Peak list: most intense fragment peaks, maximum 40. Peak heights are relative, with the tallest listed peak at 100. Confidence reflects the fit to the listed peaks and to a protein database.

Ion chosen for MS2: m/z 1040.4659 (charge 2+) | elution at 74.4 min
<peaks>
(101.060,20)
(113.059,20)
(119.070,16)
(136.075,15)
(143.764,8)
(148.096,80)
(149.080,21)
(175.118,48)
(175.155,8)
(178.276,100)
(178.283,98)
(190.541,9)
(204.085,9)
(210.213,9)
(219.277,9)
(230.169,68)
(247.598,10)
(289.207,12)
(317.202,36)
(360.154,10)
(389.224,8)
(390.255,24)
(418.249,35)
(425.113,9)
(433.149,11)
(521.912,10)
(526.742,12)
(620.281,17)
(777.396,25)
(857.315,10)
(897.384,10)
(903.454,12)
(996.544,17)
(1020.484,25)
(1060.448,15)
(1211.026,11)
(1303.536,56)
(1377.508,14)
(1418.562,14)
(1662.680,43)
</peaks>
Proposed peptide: [TMT6plex]-STPFDNEYYNGLC[Carbamidomethyl]DR (confident)
Calculated mass: 2078.9207 Da
Backbone bonds with an ion: 8 of 14
Specificity: one end was not made by the enzyme
Residues whose order the peaks leave open: P3-F4, N6-E7, Y9-N10, G11-D14
Fragment ions: immonium Y at 136.075; y1 at 175.118; intact tag at 230.169; a1 at 289.207; b1 at 317.202; int(PFD) at 360.154; a2 at 390.255; b2 at 418.249; y3-NH3 at 433.149; y5 at 620.281; b5 at 777.396; y7 at 897.384; b7 at 1020.484; y8 at 1060.448; y10 at 1303.536; y11 at 1418.562; y13 at 1662.680

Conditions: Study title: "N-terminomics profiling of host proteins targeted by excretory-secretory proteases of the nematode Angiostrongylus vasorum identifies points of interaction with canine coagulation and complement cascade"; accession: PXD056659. The study covers Canis lupus familiaris and Angiostrongylus vasorum. Sample conditions: material: serum; health: healthy; tmt channels: Angiostrongylus vasorum ESP-treated and PBS control, 5 dogs each; extract: post-polymer N-terminal peptides (TAILS). Proteolysis: trypsin. Data were collected with HCD fragmentation on Orbitrap Fusion Lumos.